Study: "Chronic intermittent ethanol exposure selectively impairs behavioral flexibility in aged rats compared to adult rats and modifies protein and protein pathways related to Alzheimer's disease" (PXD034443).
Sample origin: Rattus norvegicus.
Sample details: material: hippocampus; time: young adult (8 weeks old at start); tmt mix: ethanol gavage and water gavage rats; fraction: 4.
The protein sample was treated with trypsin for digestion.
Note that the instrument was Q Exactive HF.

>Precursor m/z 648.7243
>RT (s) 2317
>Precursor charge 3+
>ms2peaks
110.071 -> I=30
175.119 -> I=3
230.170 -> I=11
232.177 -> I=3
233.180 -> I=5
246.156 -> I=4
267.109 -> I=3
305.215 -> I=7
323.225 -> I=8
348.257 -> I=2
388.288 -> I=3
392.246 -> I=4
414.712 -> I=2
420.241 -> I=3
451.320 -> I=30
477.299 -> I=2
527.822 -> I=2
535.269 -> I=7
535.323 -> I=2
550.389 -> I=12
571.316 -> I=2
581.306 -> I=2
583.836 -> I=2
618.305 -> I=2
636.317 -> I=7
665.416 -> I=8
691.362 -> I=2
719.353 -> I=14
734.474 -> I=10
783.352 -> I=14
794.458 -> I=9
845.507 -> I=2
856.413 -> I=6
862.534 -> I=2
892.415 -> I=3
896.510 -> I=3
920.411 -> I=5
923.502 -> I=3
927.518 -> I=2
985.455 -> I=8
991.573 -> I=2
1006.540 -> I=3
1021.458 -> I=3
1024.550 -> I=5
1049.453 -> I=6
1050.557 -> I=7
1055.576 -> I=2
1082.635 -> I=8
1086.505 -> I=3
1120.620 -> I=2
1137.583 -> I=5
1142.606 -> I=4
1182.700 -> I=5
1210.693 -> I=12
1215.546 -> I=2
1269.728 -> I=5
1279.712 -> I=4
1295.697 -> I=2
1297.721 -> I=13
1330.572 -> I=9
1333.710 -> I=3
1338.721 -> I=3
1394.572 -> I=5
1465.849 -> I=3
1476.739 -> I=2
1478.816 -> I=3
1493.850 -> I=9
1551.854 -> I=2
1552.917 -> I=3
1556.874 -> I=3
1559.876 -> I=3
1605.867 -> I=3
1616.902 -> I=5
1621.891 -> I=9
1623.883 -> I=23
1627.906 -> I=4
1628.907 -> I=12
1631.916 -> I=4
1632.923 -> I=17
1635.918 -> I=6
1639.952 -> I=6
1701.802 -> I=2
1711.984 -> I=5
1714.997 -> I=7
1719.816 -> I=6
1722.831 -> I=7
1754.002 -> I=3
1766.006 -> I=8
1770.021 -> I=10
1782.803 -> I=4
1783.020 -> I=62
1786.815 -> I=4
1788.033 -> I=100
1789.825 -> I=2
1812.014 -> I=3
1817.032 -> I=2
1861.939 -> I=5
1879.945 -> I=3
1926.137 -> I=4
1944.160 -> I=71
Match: [TMTpro]-SK[TMTpro]EEQSPVK[TMTpro], 90%
Mods: a TMTpro tag on the N-terminus, a TMTpro tag on K2 and a TMTpro tag on K9 | Molecular formula: C67[13C]21H149N15[15N]6O26 | Theoretical neutral mass: 1943.1509 Da | Precursor error: +0.1 ppm | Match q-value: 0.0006 | Protein match: Microtubule-associated protein 1B (Map1b, P15205) | Protein positions: 609-617 | Taxon: Rattus norvegicus | Observed mass: 1943.151 Da | Termini: one end was not made by the enzyme | Order taken from the database: none
Annotation: 305.215: intact tag, 392.246: b1, 451.320: y1, 477.299: b3^2+, 550.389: y2, 734.474: y4, 845.507: y5-17, 862.534: y5, 991.573: y6, 1082.635: b4, 1120.620: y7, 1182.700: a5, 1210.693: b5, 1269.728: a6, 1279.712: b6-18, 1297.721: b6, 1465.849: a8, 1493.850: b8, 1552.917: y8, 1944.160: p